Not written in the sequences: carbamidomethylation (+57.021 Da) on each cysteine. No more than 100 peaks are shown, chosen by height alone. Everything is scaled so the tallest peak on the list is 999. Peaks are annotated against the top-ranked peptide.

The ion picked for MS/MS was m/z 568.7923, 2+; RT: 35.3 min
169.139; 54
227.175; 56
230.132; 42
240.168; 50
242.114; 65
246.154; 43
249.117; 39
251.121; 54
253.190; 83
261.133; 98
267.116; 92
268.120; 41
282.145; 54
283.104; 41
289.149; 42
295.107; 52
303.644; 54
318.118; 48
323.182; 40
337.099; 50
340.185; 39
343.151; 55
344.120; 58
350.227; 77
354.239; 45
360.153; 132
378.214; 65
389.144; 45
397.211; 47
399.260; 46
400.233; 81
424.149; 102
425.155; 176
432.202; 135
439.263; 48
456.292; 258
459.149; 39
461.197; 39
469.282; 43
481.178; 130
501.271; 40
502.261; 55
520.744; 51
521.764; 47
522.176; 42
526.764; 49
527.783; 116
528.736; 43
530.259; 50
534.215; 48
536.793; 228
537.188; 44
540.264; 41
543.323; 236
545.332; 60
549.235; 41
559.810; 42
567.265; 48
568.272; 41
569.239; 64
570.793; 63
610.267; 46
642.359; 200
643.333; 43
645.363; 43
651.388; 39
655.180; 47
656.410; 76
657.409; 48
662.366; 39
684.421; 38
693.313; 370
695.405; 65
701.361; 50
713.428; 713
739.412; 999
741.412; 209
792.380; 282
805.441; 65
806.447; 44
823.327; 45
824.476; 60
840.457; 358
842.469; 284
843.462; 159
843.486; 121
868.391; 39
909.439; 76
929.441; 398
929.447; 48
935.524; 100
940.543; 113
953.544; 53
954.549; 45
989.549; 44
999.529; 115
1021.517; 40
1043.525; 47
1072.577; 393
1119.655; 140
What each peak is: [(246.154, "y2+ +AR"), (456.292, "y4+ +PL"), (543.323, "y5+ +S"), (656.410, "y6+ +L"), (713.428, "y7+ +G"), (842.469, "y8+ +E"), (989.549, "y9+ +F"), (295.107, "b2+ +M(+15.99)F"), (424.149, "b3+ +E"), (481.178, "b4+ +G"), (439.263, "y4-NH3+"), (695.405, "y7-H2O+"), (824.476, "y8-H2O+"), (360.153, "b3-CH4SO+"), (530.259, "b5-CH4SO+"), (267.116, "a2+"), (536.793, "parent-CH4SO++"), (268.120, "a2+ 13C"), (657.409, "y6+ 13C")]
Peptide matches:
1) M(+15.99)FEGLSPLAR - 99%
Mods: oxidation on M1
Chemical formula: C50H81N13O15S
Monoisotopic mass: 1135.5696 Da
Error: +0.4 ppm
Matched intensity: 26%
Protein: Lysine--tRNA ligase (lysS, B8GXH3)
Measured neutral mass: 1135.570 Da
Residues whose order the peaks leave open: P7-L8, A9-R10
Apparently also in the isolation window: LALTPLEPQR, charge 2, m/z 569.33; its peaks: b4+ 399.260, y5+ 642.359, y6+ 739.412, y7+ 840.457, y8+ 953.544

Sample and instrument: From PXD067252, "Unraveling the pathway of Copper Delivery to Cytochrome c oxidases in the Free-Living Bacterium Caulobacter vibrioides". This sample is of Caulobacter vibrioides NA1000 origin. Sample details: strain: NA1000; material: whole cells. The proteins had been digested by trypsin. The experiment used timsTOF Pro as its mass spectrometer.